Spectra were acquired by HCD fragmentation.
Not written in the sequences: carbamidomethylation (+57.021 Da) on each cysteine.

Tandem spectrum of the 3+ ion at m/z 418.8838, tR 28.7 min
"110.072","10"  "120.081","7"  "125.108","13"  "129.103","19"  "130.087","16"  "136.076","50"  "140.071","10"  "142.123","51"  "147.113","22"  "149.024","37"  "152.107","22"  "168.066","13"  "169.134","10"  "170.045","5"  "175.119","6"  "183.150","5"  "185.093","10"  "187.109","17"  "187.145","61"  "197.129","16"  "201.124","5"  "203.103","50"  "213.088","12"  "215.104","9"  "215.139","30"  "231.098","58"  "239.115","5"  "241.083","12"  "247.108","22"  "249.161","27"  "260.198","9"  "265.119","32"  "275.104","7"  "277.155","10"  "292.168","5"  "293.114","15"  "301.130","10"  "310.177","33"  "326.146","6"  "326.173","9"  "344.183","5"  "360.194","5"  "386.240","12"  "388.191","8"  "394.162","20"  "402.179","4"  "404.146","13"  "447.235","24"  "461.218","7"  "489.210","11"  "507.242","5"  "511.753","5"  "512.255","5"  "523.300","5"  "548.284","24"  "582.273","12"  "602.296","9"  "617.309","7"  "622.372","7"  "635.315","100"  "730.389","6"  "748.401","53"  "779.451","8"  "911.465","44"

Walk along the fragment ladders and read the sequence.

The precursor at m/z 418.8838 with charge 3+ has a neutral mass of 1253.630 Da.

Start at 19.018 (water plus a proton) and follow the y series from the C-terminus:
y1 147.113: +128.095 = K
y2 310.177: +163.064 = Y
y3 447.235: +137.058 = H
y4 548.284: +101.049 = T
y5 635.315: +87.031 = S
y6 748.401: +113.086 = L/I
y7 911.465: +163.064 = Y
Interval from the last y ion to the full peptide (MH+): 343.17 = an unread stretch

The b series is read from the N-terminus and starts from a proton (1.007):
b2 215.139: +214.132 = tentatively L/I + T, order unknown
b3 344.183: +129.044 = E
b4 507.242: +163.059 = Y

These steps get as far as {214.132}EYLSTHYK, leaving the gaps open. Any L could be I.

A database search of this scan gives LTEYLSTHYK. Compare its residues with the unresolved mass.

Gap 214.132 -> LT (214.132)
Peptide mass: 1253.629 Da (calculated).

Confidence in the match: almost certain
Peak assignments:
110.072  immonium H
129.103  y1-H2O
130.087  y1-NH3
136.076  immonium Y
147.113  y1
187.145  a2
197.129  b2-H2O
201.124  internal-LS
203.103  internal-TE-CO
213.088  internal-TE-H2O
215.139  b2
231.098  internal-TE
239.115  internal-TH
249.161  internal-YL-CO
265.119  internal-EY-CO
275.104  internal-EY-H2O
277.155  internal-YL
292.168  y2-H2O
293.114  internal-EY
301.130  internal-HY
310.177  y2
326.146  internal-STH
326.173  b3-H2O
344.183  b3
394.162  internal-TEY
402.179  internal-THY
447.235  y3
489.210  internal-STHY
507.242  b4
511.753  y8-H2O++
512.255  y8-H2O++ isotope
548.284  y4
617.309  y5-H2O
635.315  y5
730.389  y6-H2O
748.401  y6
911.465  y7